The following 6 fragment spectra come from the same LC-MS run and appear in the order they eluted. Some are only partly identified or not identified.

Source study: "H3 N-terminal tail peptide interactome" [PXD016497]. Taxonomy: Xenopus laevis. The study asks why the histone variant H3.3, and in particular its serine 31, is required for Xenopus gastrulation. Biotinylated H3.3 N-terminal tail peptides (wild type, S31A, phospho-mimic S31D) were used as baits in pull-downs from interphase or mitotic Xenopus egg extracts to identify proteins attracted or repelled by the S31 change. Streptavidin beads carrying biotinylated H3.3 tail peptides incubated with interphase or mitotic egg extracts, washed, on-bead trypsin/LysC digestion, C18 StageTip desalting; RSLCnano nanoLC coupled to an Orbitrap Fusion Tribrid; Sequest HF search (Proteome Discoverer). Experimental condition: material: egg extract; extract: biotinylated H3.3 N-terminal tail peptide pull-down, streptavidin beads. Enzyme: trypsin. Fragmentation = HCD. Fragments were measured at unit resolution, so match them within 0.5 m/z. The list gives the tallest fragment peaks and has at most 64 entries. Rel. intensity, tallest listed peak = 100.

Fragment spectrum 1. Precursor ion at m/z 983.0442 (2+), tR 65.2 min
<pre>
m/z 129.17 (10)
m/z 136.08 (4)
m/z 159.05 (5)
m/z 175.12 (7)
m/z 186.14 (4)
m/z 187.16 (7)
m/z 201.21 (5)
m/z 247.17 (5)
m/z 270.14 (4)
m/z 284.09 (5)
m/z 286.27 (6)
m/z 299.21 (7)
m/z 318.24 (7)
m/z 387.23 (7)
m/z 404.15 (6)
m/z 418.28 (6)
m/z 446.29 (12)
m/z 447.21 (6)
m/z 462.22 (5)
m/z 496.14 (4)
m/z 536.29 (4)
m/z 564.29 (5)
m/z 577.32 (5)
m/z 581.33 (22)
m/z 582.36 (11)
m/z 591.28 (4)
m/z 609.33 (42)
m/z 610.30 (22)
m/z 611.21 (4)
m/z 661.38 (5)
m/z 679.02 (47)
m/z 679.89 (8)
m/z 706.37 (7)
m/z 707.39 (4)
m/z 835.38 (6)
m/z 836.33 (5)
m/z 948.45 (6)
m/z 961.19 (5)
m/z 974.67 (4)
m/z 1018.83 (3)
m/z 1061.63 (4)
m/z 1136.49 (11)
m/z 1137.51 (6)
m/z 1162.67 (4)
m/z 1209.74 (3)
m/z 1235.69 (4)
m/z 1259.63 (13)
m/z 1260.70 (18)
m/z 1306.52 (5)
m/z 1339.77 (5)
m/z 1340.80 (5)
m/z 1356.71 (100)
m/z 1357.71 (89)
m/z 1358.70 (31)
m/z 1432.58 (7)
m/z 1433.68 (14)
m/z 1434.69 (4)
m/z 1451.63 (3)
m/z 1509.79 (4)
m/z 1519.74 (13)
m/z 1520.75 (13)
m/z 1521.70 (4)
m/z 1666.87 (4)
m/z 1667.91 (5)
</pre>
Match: KGLFYPPTLITGVNTTSR, confident
Residues whose order the peaks leave open: K1-G2, T11-S17
Marked peaks:
<pre>
m/z 129.17 (10) "?"
m/z 136.08 (4) "immonium Y"
m/z 159.05 (5) "?"
m/z 175.12 (7) "y1"
m/z 186.14 (4) "b2"
m/z 187.16 (7) "?"
m/z 201.21 (5) "?"
m/z 247.17 (5) "?"
m/z 270.14 (4) "?"
m/z 284.09 (5) "?"
m/z 286.27 (6) "?"
m/z 299.21 (7) "b3"
m/z 318.24 (7) "?"
m/z 387.23 (7) "?"
m/z 404.15 (6) "?"
m/z 418.28 (6) "a4"
m/z 446.29 (12) "b4"
m/z 447.21 (6) "?"
m/z 462.22 (5) "?"
m/z 496.14 (4) "?"
m/z 536.29 (4) "?"
m/z 564.29 (5) "?"
m/z 577.32 (5) "?"
m/z 581.33 (22) "a5"
m/z 582.36 (11) "?"
m/z 591.28 (4) "b5-H2O"
m/z 609.33 (42) "b5"
m/z 610.30 (22) "b5+i"
m/z 611.21 (4) "?"
m/z 661.38 (5) "?"
m/z 679.02 (47) "y13(2+)"
m/z 679.89 (8) "?"
m/z 706.37 (7) "b6"
m/z 707.39 (4) "b6+i"
m/z 835.38 (6) "y8"
m/z 836.33 (5) "?"
m/z 948.45 (6) "y9"
m/z 961.19 (5) "?"
m/z 974.67 (4) "?"
m/z 1018.83 (3) "?"
m/z 1061.63 (4) "y10"
m/z 1136.49 (11) "?"
m/z 1137.51 (6) "?"
m/z 1162.67 (4) "y11"
m/z 1209.74 (3) "?"
m/z 1235.69 (4) "?"
m/z 1259.63 (13) "y12"
m/z 1260.70 (18) "a12"
m/z 1306.52 (5) "?"
m/z 1339.77 (5) "y13-NH3"
m/z 1340.80 (5) "y13-NH3+i"
m/z 1356.71 (100) "y13"
m/z 1357.71 (89) "y13+i"
m/z 1358.70 (31) "?"
m/z 1432.58 (7) "?"
m/z 1433.68 (14) "?"
m/z 1434.69 (4) "?"
m/z 1451.63 (3) "?"
m/z 1509.79 (4) "?"
m/z 1519.74 (13) "y14"
m/z 1520.75 (13) "y14+i"
m/z 1521.70 (4) "?"
m/z 1666.87 (4) "y15"
m/z 1667.91 (5) "y15+i"
</pre>

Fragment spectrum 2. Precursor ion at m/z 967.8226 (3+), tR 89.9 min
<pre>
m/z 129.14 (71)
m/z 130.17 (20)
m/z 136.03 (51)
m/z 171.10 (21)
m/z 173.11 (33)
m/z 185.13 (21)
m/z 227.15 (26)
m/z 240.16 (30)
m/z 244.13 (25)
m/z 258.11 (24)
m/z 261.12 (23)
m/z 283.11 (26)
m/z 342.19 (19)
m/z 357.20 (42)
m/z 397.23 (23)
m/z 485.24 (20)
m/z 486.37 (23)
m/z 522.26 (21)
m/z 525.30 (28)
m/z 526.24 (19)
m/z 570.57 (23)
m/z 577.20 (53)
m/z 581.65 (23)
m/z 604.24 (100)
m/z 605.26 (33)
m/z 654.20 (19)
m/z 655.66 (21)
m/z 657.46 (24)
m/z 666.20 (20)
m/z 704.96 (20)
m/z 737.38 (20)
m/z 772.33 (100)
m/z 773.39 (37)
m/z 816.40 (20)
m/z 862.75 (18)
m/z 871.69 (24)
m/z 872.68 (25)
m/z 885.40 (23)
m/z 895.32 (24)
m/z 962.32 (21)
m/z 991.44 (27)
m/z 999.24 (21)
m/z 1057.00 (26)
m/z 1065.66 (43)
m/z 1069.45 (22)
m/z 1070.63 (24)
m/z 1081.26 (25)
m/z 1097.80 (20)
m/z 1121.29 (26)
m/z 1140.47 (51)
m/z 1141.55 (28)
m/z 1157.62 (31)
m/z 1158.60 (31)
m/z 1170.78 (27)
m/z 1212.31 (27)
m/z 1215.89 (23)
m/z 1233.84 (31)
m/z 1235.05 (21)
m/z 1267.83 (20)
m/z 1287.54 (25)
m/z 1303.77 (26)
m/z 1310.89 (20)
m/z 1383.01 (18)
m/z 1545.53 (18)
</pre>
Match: KTSEMPQGPLAYLEQASANIPAPMKQT, fairly confident
Residues whose order the peaks leave open: K1-M5, P6-L10, Y12-A16, A18-N19, P21-A22, P23-T27
Marked peaks:
<pre>
m/z 129.14 (71) "?"
m/z 130.17 (20) "?"
m/z 136.03 (51) "immonium Y"
m/z 171.10 (21) "?"
m/z 173.11 (33) "?"
m/z 185.13 (21) "?"
m/z 227.15 (26) "?"
m/z 240.16 (30) "?"
m/z 244.13 (25) "?"
m/z 258.11 (24) "?"
m/z 261.12 (23) "?"
m/z 283.11 (26) "?"
m/z 342.19 (19) "?"
m/z 357.20 (42) "?"
m/z 397.23 (23) "?"
m/z 485.24 (20) "?"
m/z 486.37 (23) "?"
m/z 522.26 (21) "?"
m/z 525.30 (28) "?"
m/z 526.24 (19) "?"
m/z 570.57 (23) "?"
m/z 577.20 (53) "b5"
m/z 581.65 (23) "?"
m/z 604.24 (100) "y5"
m/z 605.26 (33) "y5+i"
m/z 654.20 (19) "?"
m/z 655.66 (21) "?"
m/z 657.46 (24) "?"
m/z 666.20 (20) "?"
m/z 704.96 (20) "?"
m/z 737.38 (20) "?"
m/z 772.33 (100) "y7"
m/z 773.39 (37) "?"
m/z 816.40 (20) "?"
m/z 862.75 (18) "?"
m/z 871.69 (24) "?"
m/z 872.68 (25) "?"
m/z 885.40 (23) "y8"
m/z 895.32 (24) "?"
m/z 962.32 (21) "?"
m/z 991.44 (27) "?"
m/z 999.24 (21) "?"
m/z 1057.00 (26) "b20-NH3(2+) or b20-H2O(2+)"
m/z 1065.66 (43) "b20(2+)"
m/z 1069.45 (22) "b10"
m/z 1070.63 (24) "y10"
m/z 1081.26 (25) "?"
m/z 1097.80 (20) "?"
m/z 1121.29 (26) "?"
m/z 1140.47 (51) "b11"
m/z 1141.55 (28) "b11+i"
m/z 1157.62 (31) "y11"
m/z 1158.60 (31) "?"
m/z 1170.78 (27) "?"
m/z 1212.31 (27) "?"
m/z 1215.89 (23) "?"
m/z 1233.84 (31) "?"
m/z 1235.05 (21) "?"
m/z 1267.83 (20) "?"
m/z 1287.54 (25) "?"
m/z 1303.77 (26) "?"
m/z 1310.89 (20) "?"
m/z 1383.01 (18) "?"
m/z 1545.53 (18) "?"
</pre>

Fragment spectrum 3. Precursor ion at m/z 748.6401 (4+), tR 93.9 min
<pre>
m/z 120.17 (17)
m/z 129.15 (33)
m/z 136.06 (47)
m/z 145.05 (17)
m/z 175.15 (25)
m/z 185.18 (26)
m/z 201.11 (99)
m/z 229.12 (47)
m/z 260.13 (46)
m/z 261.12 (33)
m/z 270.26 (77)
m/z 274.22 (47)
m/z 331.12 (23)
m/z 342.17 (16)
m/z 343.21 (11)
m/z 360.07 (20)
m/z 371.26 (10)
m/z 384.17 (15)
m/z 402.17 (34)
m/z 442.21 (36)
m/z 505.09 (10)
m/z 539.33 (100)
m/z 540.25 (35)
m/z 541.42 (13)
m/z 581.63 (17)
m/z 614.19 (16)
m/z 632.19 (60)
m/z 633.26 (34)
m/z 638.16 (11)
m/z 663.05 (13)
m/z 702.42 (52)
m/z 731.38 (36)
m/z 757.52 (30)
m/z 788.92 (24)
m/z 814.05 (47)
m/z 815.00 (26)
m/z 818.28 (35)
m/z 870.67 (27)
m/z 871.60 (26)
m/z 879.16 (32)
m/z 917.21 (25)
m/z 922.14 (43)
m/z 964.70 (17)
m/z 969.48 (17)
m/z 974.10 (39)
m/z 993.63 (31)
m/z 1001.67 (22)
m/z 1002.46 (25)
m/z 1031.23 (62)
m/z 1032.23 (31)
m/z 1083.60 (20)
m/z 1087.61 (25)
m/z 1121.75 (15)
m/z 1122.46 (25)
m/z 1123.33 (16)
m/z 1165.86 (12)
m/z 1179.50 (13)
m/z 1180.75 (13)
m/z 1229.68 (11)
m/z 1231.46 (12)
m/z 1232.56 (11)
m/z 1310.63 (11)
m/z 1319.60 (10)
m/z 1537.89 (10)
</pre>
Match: DLEAIRPSSIIDIIHSGENLSVNEDVR, confident
Residues whose order the peaks leave open: D1-L2, A4-S8, I10-D12, I13-S16, G17-E18, N23-D25
Marked peaks:
<pre>
m/z 120.17 (17) "?"
m/z 129.15 (33) "?"
m/z 136.06 (47) "?"
m/z 145.05 (17) "?"
m/z 175.15 (25) "y1"
m/z 185.18 (26) "?"
m/z 201.11 (99) "a2"
m/z 229.12 (47) "b2"
m/z 260.13 (46) "?"
m/z 261.12 (33) "?"
m/z 270.26 (77) "?"
m/z 274.22 (47) "y2"
m/z 331.12 (23) "?"
m/z 342.17 (16) "?"
m/z 343.21 (11) "?"
m/z 360.07 (20) "?"
m/z 371.26 (10) "y3-H2O"
m/z 384.17 (15) "?"
m/z 402.17 (34) "?"
m/z 442.21 (36) "b8(2+)"
m/z 505.09 (10) "?"
m/z 539.33 (100) "?"
m/z 540.25 (35) "?"
m/z 541.42 (13) "?"
m/z 581.63 (17) "?"
m/z 614.19 (16) "?"
m/z 632.19 (60) "y5"
m/z 633.26 (34) "?"
m/z 638.16 (11) "?"
m/z 663.05 (13) "?"
m/z 702.42 (52) "?"
m/z 731.38 (36) "y6"
m/z 757.52 (30) "?"
m/z 788.92 (24) "?"
m/z 814.05 (47) "?"
m/z 815.00 (26) "?"
m/z 818.28 (35) "y7"
m/z 870.67 (27) "?"
m/z 871.60 (26) "?"
m/z 879.16 (32) "y24(3+)"
m/z 917.21 (25) "?"
m/z 922.14 (43) "y25(3+)"
m/z 964.70 (17) "?"
m/z 969.48 (17) "b9"
m/z 974.10 (39) "b18(2+)"
m/z 993.63 (31) "?"
m/z 1001.67 (22) "?"
m/z 1002.46 (25) "?"
m/z 1031.23 (62) "b19(2+)"
m/z 1032.23 (31) "?"
m/z 1083.60 (20) "?"
m/z 1087.61 (25) "b20(2+)"
m/z 1121.75 (15) "?"
m/z 1122.46 (25) "?"
m/z 1123.33 (16) "?"
m/z 1165.86 (12) "?"
m/z 1179.50 (13) "?"
m/z 1180.75 (13) "b22(2+)"
m/z 1229.68 (11) "?"
m/z 1231.46 (12) "y11"
m/z 1232.56 (11) "y11+i"
m/z 1310.63 (11) "b12"
m/z 1319.60 (10) "?"
m/z 1537.89 (10) "?"
</pre>

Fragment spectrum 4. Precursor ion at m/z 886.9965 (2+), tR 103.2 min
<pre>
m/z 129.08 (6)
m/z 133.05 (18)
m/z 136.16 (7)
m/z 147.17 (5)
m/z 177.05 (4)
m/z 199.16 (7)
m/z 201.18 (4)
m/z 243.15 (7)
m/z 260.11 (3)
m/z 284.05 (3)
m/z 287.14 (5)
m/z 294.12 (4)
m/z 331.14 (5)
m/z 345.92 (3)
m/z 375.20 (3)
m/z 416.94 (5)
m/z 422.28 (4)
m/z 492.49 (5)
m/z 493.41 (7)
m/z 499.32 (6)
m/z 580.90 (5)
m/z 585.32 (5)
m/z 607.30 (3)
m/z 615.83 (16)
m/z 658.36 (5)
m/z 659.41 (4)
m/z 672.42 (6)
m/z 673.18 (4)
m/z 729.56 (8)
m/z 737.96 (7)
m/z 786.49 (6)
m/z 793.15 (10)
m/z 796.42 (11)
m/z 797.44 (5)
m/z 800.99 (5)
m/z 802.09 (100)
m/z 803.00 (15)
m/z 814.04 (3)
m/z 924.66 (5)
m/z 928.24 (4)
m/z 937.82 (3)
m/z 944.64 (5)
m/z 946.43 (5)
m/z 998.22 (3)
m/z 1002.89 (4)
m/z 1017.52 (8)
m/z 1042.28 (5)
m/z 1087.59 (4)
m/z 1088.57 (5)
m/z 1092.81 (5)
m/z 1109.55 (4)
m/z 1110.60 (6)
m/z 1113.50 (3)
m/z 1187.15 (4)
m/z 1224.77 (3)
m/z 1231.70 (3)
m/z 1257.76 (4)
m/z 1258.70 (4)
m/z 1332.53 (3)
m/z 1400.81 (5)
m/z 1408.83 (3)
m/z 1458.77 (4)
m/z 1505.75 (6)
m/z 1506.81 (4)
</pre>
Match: QMLAEVVDTKVDAILK, leaning
Marked peaks:
<pre>
m/z 129.08 (6) "y1-H2O"
m/z 133.05 (18) "?"
m/z 136.16 (7) "?"
m/z 147.17 (5) "y1"
m/z 177.05 (4) "?"
m/z 199.16 (7) "?"
m/z 201.18 (4) "?"
m/z 243.15 (7) "?"
m/z 260.11 (3) "?"
m/z 284.05 (3) "?"
m/z 287.14 (5) "?"
m/z 294.12 (4) "?"
m/z 331.14 (5) "?"
m/z 345.92 (3) "?"
m/z 375.20 (3) "?"
m/z 416.94 (5) "?"
m/z 422.28 (4) "?"
m/z 492.49 (5) "?"
m/z 493.41 (7) "?"
m/z 499.32 (6) "?"
m/z 580.90 (5) "?"
m/z 585.32 (5) "?"
m/z 607.30 (3) "?"
m/z 615.83 (16) "?"
m/z 658.36 (5) "y6"
m/z 659.41 (4) "?"
m/z 672.42 (6) "b6"
m/z 673.18 (4) "?"
m/z 729.56 (8) "?"
m/z 737.96 (7) "?"
m/z 786.49 (6) "y7"
m/z 793.15 (10) "?"
m/z 796.42 (11) "?"
m/z 797.44 (5) "?"
m/z 800.99 (5) "?"
m/z 802.09 (100) "?"
m/z 803.00 (15) "?"
m/z 814.04 (3) "?"
m/z 924.66 (5) "?"
m/z 928.24 (4) "?"
m/z 937.82 (3) "?"
m/z 944.64 (5) "?"
m/z 946.43 (5) "?"
m/z 998.22 (3) "?"
m/z 1002.89 (4) "?"
m/z 1017.52 (8) "?"
m/z 1042.28 (5) "?"
m/z 1087.59 (4) "a10"
m/z 1088.57 (5) "?"
m/z 1092.81 (5) "?"
m/z 1109.55 (4) "?"
m/z 1110.60 (6) "?"
m/z 1113.50 (3) "?"
m/z 1187.15 (4) "?"
m/z 1224.77 (3) "?"
m/z 1231.70 (3) "?"
m/z 1257.76 (4) "?"
m/z 1258.70 (4) "?"
m/z 1332.53 (3) "?"
m/z 1400.81 (5) "?"
m/z 1408.83 (3) "?"
m/z 1458.77 (4) "?"
m/z 1505.75 (6) "?"
m/z 1506.81 (4) "?"
</pre>

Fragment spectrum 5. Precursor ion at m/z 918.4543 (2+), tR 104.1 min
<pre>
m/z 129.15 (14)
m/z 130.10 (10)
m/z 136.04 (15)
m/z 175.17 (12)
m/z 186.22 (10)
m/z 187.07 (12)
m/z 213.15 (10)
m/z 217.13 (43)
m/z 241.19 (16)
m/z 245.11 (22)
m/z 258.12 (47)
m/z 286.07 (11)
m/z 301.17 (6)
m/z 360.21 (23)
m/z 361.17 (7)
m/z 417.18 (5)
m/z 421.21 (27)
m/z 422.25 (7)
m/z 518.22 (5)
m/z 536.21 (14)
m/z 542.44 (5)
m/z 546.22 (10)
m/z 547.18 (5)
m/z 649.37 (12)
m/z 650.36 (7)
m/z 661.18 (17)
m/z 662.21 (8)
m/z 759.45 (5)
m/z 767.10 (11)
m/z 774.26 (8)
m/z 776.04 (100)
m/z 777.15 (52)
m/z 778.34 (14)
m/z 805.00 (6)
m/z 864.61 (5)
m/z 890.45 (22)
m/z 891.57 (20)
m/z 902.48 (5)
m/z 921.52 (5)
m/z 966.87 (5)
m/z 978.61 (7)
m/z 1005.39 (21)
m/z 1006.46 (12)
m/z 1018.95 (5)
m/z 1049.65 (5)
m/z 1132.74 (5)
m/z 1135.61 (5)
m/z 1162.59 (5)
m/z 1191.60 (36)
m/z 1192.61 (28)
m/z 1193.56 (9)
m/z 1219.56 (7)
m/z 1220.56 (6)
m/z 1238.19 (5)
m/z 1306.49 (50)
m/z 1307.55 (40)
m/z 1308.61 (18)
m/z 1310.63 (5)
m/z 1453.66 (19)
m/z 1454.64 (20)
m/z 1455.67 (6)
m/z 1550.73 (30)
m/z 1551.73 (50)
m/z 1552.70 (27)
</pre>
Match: WVPFDGEDIQLDFVR, confident
Residues whose order the peaks leave open: W1-V2, G6-E7, I9-Q10, F13-V14
Marked peaks:
<pre>
m/z 129.15 (14) "?"
m/z 130.10 (10) "?"
m/z 136.04 (15) "?"
m/z 175.17 (12) "y1"
m/z 186.22 (10) "?"
m/z 187.07 (12) "?"
m/z 213.15 (10) "?"
m/z 217.13 (43) "?"
m/z 241.19 (16) "?"
m/z 245.11 (22) "?"
m/z 258.12 (47) "a2"
m/z 286.07 (11) "b2"
m/z 301.17 (6) "?"
m/z 360.21 (23) "?"
m/z 361.17 (7) "?"
m/z 417.18 (5) "?"
m/z 421.21 (27) "y3"
m/z 422.25 (7) "y3+i"
m/z 518.22 (5) "y4-H2O"
m/z 536.21 (14) "y4"
m/z 542.44 (5) "?"
m/z 546.22 (10) "?"
m/z 547.18 (5) "?"
m/z 649.37 (12) "y5"
m/z 650.36 (7) "?"
m/z 661.18 (17) "?"
m/z 662.21 (8) "?"
m/z 759.45 (5) "y6-H2O"
m/z 767.10 (11) "?"
m/z 774.26 (8) "?"
m/z 776.04 (100) "y13(2+)"
m/z 777.15 (52) "?"
m/z 778.34 (14) "?"
m/z 805.00 (6) "?"
m/z 864.61 (5) "?"
m/z 890.45 (22) "y7"
m/z 891.57 (20) "?"
m/z 902.48 (5) "?"
m/z 921.52 (5) "?"
m/z 966.87 (5) "?"
m/z 978.61 (7) "?"
m/z 1005.39 (21) "y8"
m/z 1006.46 (12) "y8+i"
m/z 1018.95 (5) "?"
m/z 1049.65 (5) "?"
m/z 1132.74 (5) "?"
m/z 1135.61 (5) "?"
m/z 1162.59 (5) "?"
m/z 1191.60 (36) "y10"
m/z 1192.61 (28) "y10+i"
m/z 1193.56 (9) "?"
m/z 1219.56 (7) "?"
m/z 1220.56 (6) "?"
m/z 1238.19 (5) "?"
m/z 1306.49 (50) "y11"
m/z 1307.55 (40) "y11+i"
m/z 1308.61 (18) "?"
m/z 1310.63 (5) "?"
m/z 1453.66 (19) "y12"
m/z 1454.64 (20) "y12+i"
m/z 1455.67 (6) "?"
m/z 1550.73 (30) "y13"
m/z 1551.73 (50) "?"
m/z 1552.70 (27) "?"
</pre>

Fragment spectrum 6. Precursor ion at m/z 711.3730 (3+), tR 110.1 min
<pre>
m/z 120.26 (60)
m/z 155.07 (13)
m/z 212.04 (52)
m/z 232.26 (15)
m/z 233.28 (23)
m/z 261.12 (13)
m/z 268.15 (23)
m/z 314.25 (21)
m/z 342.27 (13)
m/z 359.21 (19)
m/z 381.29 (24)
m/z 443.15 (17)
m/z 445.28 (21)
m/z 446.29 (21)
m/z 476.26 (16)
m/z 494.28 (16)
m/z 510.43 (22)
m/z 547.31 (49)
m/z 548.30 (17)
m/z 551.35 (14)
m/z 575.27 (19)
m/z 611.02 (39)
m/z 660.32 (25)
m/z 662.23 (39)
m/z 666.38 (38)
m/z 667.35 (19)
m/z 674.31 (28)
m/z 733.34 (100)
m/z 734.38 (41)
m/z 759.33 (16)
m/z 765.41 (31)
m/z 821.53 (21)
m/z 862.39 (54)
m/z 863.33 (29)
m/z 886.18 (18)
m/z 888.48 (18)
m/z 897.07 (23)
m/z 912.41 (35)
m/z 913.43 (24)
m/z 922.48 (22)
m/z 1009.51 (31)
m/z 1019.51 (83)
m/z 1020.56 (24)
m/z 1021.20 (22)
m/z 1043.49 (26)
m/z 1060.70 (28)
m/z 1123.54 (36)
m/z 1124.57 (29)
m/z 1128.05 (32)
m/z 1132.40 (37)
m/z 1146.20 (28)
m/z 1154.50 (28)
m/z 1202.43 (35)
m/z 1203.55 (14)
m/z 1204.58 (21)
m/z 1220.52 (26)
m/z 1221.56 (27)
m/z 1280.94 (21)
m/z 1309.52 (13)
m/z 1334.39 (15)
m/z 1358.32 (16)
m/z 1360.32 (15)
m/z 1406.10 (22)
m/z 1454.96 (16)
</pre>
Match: PGILLGDVFPNFEADTTIGR, confident
Residues whose order the peaks leave open: P1-G2, P10-F12, T16-R20
Marked peaks:
<pre>
m/z 120.26 (60) "?"
m/z 155.07 (13) "b2"
m/z 212.04 (52) "?"
m/z 232.26 (15) "?"
m/z 233.28 (23) "?"
m/z 261.12 (13) "?"
m/z 268.15 (23) "b3"
m/z 314.25 (21) "?"
m/z 342.27 (13) "?"
m/z 359.21 (19) "?"
m/z 381.29 (24) "b4"
m/z 443.15 (17) "?"
m/z 445.28 (21) "?"
m/z 446.29 (21) "?"
m/z 476.26 (16) "b5-H2O"
m/z 494.28 (16) "b5"
m/z 510.43 (22) "?"
m/z 547.31 (49) "y5"
m/z 548.30 (17) "y5+i"
m/z 551.35 (14) "b6"
m/z 575.27 (19) "?"
m/z 611.02 (39) "y11(2+)"
m/z 660.32 (25) "?"
m/z 662.23 (39) "y6"
m/z 666.38 (38) "b7"
m/z 667.35 (19) "b7+i"
m/z 674.31 (28) "?"
m/z 733.34 (100) "y7"
m/z 734.38 (41) "y7+i"
m/z 759.33 (16) "?"
m/z 765.41 (31) "b8"
m/z 821.53 (21) "?"
m/z 862.39 (54) "y8"
m/z 863.33 (29) "y8+i"
m/z 886.18 (18) "?"
m/z 888.48 (18) "?"
m/z 897.07 (23) "?"
m/z 912.41 (35) "b9"
m/z 913.43 (24) "b9+i"
m/z 922.48 (22) "?"
m/z 1009.51 (31) "y9 or b10"
m/z 1019.51 (83) "?"
m/z 1020.56 (24) "?"
m/z 1021.20 (22) "?"
m/z 1043.49 (26) "?"
m/z 1060.70 (28) "?"
m/z 1123.54 (36) "y10 or b11"
m/z 1124.57 (29) "?"
m/z 1128.05 (32) "?"
m/z 1132.40 (37) "?"
m/z 1146.20 (28) "?"
m/z 1154.50 (28) "?"
m/z 1202.43 (35) "?"
m/z 1203.55 (14) "?"
m/z 1204.58 (21) "?"
m/z 1220.52 (26) "y11"
m/z 1221.56 (27) "?"
m/z 1280.94 (21) "?"
m/z 1309.52 (13) "?"
m/z 1334.39 (15) "?"
m/z 1358.32 (16) "?"
m/z 1360.32 (15) "?"
m/z 1406.10 (22) "?"
m/z 1454.96 (16) "?"
</pre>